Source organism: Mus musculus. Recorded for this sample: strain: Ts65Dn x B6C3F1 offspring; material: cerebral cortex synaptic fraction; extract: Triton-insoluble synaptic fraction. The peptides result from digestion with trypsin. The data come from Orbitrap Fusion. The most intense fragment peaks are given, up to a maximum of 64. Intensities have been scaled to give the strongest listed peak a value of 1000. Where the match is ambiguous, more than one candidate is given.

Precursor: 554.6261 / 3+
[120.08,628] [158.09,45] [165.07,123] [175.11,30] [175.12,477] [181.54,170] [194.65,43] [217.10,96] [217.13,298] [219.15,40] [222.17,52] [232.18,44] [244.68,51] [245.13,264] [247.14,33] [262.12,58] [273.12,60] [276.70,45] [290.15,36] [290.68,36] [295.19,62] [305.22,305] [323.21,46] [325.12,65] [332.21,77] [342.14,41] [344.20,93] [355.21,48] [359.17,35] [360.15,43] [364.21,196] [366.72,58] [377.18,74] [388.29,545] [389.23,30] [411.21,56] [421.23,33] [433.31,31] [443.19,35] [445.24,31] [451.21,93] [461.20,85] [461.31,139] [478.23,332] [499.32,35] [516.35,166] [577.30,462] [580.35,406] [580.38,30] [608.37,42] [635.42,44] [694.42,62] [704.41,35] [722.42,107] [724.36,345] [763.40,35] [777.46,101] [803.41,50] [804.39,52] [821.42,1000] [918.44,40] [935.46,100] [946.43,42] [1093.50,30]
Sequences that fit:
- M(+15.99)K(+304.21)FNPFVTSDR - 99%
Modified residues: oxidation on M1 and a TMTpro tag on K2
Mass error: -0.2 ppm
Bond coverage: 9 of 10
Protein: Large ribosomal subunit protein uL24 (Rpl26, P61255)
Taxon: Mus musculus
Stretches of unproven order: M1-K2
Explained peaks: y1 +R at 175.12, y2 +D at 290.15, y3 +S at 377.18, y4 +T at 478.23, y5 +V at 577.30, y6 +F at 724.36, y7 +P at 821.42, y7^2 at 411.21, y8 +N at 935.46, b2 +M(+15.99)K(+304.21) at 580.35, b2^2 at 290.68, b3^2 +F at 364.21, b4^2 +N at 421.23, y1-NH3 at 158.09, y2-NH3 at 273.12, y3-H2O at 359.17, y3-NH3 at 360.15, y4-NH3 at 461.20, y7-H2O at 803.41, y7-NH3 at 804.39, y8-NH3 at 918.44, b2-CH4SO at 516.35, b3-H2O^2 at 355.21, b4-CH4SO at 777.46, internal PF-CO at 217.13, internal FV-CO at 219.15, internal PF at 245.13, internal FV at 247.14, internal FN at 262.12, internal PFV at 344.20, internal PFVT at 445.24, internal K(+304.21)F at 580.38, internal K(+304.21)FN at 694.42, F immonium at 120.08, cleaved tag at 305.22